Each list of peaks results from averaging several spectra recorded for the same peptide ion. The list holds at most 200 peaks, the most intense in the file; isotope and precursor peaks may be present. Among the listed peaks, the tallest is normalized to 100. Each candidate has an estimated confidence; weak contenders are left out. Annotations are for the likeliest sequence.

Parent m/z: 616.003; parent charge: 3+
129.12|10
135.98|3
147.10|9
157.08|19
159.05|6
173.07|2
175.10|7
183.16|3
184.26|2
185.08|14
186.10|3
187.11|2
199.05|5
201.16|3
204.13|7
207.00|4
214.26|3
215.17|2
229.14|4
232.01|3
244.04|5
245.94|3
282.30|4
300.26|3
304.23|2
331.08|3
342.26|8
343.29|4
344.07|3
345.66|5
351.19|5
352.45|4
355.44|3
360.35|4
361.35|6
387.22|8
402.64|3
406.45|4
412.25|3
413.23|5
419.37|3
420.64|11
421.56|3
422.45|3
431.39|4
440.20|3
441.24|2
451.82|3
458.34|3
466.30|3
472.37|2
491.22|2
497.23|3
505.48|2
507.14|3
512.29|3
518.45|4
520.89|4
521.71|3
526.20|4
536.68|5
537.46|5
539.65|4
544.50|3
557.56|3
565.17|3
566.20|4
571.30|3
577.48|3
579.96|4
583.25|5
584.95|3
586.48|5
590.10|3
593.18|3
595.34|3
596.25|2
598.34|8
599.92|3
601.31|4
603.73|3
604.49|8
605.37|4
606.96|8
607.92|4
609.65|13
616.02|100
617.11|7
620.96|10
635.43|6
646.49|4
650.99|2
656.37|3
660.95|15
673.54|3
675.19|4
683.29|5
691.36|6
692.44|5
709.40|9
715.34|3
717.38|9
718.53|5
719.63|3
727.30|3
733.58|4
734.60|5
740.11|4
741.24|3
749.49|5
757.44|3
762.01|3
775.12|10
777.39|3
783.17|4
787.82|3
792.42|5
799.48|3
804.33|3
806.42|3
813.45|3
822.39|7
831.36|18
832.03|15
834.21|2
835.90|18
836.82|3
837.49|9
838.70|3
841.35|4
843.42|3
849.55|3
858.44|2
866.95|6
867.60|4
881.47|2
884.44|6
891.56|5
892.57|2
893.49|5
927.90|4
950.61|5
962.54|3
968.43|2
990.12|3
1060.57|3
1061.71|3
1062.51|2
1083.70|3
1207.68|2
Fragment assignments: 147.10 y1; 204.13 y2; 351.19 y3; 466.30 y4; 709.40 y7; 837.49 y8; 419.37 y8++; 1207.68 y11; 604.49 y11++; 660.95 y12++; 717.38 y13++; 775.12 y14++; 831.36 y15++; 866.95 y16++; 185.08 b2; 413.23 b4; 505.48 b9++; 822.39 b15++; 129.12 y1-H2O; 157.08 a2
Rank 1: LALDLLEQIKN[+0.9840]GADFGK - 0.99
PTMs: deamidation on N11
Elemental formula: C83H136N20O27
Theoretical neutral mass: 1844.9884 Da
Matched intensity: 21%
Bonds covered: 12 of 16
Source protein: Peptidyl-prolyl cis-trans isomerase C (ppiC, P0A9L5)
Taxon: Escherichia coli

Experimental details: Species of origin: Escherichia coli. Dissociation method: HCD. Fragments were measured at unit resolution, so match them within 0.5 m/z.